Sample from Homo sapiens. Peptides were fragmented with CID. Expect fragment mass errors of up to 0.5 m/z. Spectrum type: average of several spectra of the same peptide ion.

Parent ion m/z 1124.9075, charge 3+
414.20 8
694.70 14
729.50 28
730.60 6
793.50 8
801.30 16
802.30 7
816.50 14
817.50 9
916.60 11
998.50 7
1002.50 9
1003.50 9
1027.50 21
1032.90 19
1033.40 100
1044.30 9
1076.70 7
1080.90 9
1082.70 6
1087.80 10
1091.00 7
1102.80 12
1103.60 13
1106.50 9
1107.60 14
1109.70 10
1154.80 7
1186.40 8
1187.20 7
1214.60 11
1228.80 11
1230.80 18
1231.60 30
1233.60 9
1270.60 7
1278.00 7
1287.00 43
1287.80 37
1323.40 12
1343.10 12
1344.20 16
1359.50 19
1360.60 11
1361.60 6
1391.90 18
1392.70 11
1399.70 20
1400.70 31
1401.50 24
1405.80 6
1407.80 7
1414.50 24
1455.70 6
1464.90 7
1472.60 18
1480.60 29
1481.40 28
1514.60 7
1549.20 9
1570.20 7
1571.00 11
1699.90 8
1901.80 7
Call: IYHC[Carbamidomethyl]NINSQGVIC[Carbamidomethyl]LDILKDNWSPALTISK (prob. 99%)
Modified residues: carbamidomethylation on C4 and carbamidomethylation on C13
Formula: C149H238N40O45S2
Calculated mass: 3371.7006 Da
Cleavages seen: 14 of 28
Residues whose order the peaks leave open: I1-Y2, N7-V11, C13-D15, D19-W21, P23-I27, S28-K29
Fragment ions: b3 414.20; y7 729.50; y7 13C 730.60; y14++ 793.50; b6 801.30; b6 13C 802.30; y8 816.50; y8 13C 817.50; b17-H2O++ 998.50; y9 or b8 1002.50; y27+++ 1032.90; y18++ 1044.30; y21++ or b20++ 1186.40; y11-NH3 1214.60; y11 1231.60; y23++ 1287.00; y24++ 1343.10; y12 1359.50; y12 13C 1360.60; b12 1399.70; y25++ 1400.70; y13-NH3 1455.70; y13 1472.60; y26++ 1480.60; y27++ 1549.20; b27++ 1570.20